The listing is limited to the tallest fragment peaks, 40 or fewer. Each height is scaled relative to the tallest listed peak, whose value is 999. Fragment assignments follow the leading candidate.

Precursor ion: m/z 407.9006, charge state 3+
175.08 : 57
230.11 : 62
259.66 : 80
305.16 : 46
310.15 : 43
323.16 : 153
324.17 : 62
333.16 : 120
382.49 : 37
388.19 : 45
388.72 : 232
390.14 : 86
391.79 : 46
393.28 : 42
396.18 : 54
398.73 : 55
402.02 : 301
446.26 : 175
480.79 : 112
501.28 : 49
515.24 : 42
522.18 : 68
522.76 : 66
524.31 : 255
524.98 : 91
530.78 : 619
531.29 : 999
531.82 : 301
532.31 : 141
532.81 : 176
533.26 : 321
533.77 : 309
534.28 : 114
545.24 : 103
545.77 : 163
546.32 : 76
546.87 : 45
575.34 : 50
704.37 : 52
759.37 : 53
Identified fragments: precursor-H2O^3 at 402.02 | b7^2 at 524.31 | b4^2 at 388.72 | y4 at 446.26 | y3 at 333.16 | b6^2 at 480.79 | b2^2 at 259.66 | y1 at 175.08 | b4-NH3 at 759.37 | y6 at 704.37 | y5 at 575.34 | b2-NH3 at 501.28
Proposed peptides:
- [TMTpro]-GREELASR | very high, 99%
Modifications: a TMTpro tag on the N-terminus | Theoretical neutral mass: 1220.6798 Da | Mass error: +0.1 ppm | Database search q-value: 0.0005 | Protein match: Putative ABC transporter ATP-binding protein (KY5_0647, A0A291Q2E5) | Neutral mass: 1220.680 Da | Order taken from the database: G1-R2

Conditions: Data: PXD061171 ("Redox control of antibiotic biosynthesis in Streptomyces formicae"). Taxonomy: Streptomyces formicae. Sample conditions: material: whole-cell biomass; medium: SFM agar; time: 5 days growth. Proteolysis: trypsin. MS instrument: Orbitrap Eclipse | fragmentation: CID. Fragments were measured at unit resolution, so match them within 0.5 m/z.